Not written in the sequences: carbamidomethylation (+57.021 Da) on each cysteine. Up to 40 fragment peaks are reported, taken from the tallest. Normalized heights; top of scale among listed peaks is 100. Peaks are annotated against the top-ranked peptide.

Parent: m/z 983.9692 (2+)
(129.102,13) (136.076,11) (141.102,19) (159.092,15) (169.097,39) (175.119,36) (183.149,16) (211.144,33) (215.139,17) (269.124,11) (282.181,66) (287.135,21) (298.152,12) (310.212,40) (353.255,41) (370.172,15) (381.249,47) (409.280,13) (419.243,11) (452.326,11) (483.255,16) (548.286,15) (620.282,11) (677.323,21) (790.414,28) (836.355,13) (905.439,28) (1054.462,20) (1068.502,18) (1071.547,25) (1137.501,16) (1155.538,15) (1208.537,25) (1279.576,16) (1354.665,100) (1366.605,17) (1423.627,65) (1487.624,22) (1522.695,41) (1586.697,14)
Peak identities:
a2	141.102
b2	169.097
y1	175.119
b3	282.181
y2-NH3	287.135
internal PLV	310.212
a4	353.255
b4	381.249
internal PLVV	409.280
y5	620.282
y7	836.355
y9	1054.462
y10-CH4SO	1137.501
y11-CH4SO	1208.537
y12-CH4SO	1279.576
y13-CH4SO	1366.605
y14-CH4SO	1423.627
y14	1487.624
y15-CH4SO	1522.695
y15	1586.697
Ranking:
- APLVVGSAAM(+15.99)AFSEVCGER [0.90]
Modified residues: oxidation on M10 | Elemental formula: C83H135N23O28S2 | Calculated monoisotopic mass: 1965.9288 Da | Share of listed intensity explained: 57% | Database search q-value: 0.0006

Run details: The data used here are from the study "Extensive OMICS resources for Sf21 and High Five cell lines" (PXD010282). The study covers Spodoptera frugiperda and Trichoplusia ni. Sample details: strain: Sf21; material: cells; extract: tryptic peptides, high pH reversed-phase prefractionated; method: MaxQuant Andromeda peak list, HCD FTMS. The enzyme used for digestion was trypsin. Note that fragments of known charge are reported as if singly charged.